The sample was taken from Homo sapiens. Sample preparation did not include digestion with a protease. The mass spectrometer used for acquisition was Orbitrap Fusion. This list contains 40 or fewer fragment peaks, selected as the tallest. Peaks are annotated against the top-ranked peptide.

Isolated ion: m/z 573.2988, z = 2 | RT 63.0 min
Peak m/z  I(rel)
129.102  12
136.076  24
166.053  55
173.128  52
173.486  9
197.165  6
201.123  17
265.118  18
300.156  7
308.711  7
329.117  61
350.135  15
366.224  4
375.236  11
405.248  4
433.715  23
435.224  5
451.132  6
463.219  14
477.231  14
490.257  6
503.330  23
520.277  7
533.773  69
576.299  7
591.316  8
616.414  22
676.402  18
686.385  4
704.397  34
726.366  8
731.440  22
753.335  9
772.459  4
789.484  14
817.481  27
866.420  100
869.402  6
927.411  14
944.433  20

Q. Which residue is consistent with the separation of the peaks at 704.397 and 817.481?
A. The gap is 113.084, which matches leucine or isoleucine (L/I), residue mass 113.084.

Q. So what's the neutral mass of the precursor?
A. (m/z − 1.00728) × 2 = 1144.583 Da.

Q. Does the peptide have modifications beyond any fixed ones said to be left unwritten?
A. Affirmative: oxidation on M9.

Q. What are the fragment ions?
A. 136.08 Y immonium, 166.05 y1, 265.12 y2-CH4SO, 300.16 int DAL, 329.12 y2, 350.14 int YDA, 405.25 b3, 463.22 int IYDA, 520.28 b4, 591.32 b5, 676.40 a6, 686.39 b6-H2O, 704.40 b6, 789.48 a7, 817.48 b7

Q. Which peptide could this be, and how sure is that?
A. KIYDALIYM(+15.99)
Probability: 0.99
Other possibilities: none found